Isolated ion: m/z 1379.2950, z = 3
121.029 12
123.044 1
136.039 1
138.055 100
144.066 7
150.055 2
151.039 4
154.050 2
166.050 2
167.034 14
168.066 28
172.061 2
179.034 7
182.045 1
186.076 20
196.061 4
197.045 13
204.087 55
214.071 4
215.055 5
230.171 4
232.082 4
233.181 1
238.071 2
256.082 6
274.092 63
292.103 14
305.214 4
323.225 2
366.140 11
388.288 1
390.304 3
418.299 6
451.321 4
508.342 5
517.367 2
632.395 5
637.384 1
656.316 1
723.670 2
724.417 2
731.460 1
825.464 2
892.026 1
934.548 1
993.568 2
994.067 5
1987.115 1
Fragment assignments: 451.321 (y1 +K[TMTpro]), 508.342 (y2 +G), 637.384 (y3 +E), 724.417 (y4 +S), 825.464 (y5 +T), 418.299 (b1 +[TMTpro]-I), 517.367 (b2 +V), 632.395 (b3 +D), 731.460 (b4 +V), 390.304 (a1), 138.055 (HexNAc fragment oxonium), 144.066 (HexNAc fragment oxonium), 168.066 (HexNAc-2H2O oxonium), 186.076 (HexNAc-H2O oxonium), 204.087 (HexNAc oxonium), 366.140 (HexHexNAc oxonium), 892.026 (Y0²⁺), 993.568 (Y1²⁺), 305.214 (tag ion), 994.067 (Y1²⁺ M+1)
Match: [TMTpro]-IVDVNLTSEGK[TMTpro] plus an N-glycan near 2353 Da; its composition is open 0.90
Neutral mass: 4134.863 Da

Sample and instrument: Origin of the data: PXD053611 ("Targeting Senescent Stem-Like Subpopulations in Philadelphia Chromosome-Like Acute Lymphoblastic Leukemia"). The sample analysed here came from Mus musculus. Recorded for this sample: run type: fraction series; material: leukemia cells from xenograft; health: CRLF2-rearranged Ph-like B-cell acute lymphoblastic leukemia; treatment: ruxolitinib in vivo; extract: TiO2 phosphopeptide enrichment; mixed channels: ruxolitinib 0, 3, 7, 28, 56 days in two xenograft models; fraction: 20. Cleavage enzyme: trypsin. Data were collected with HCD fragmentation on Q Exactive HF.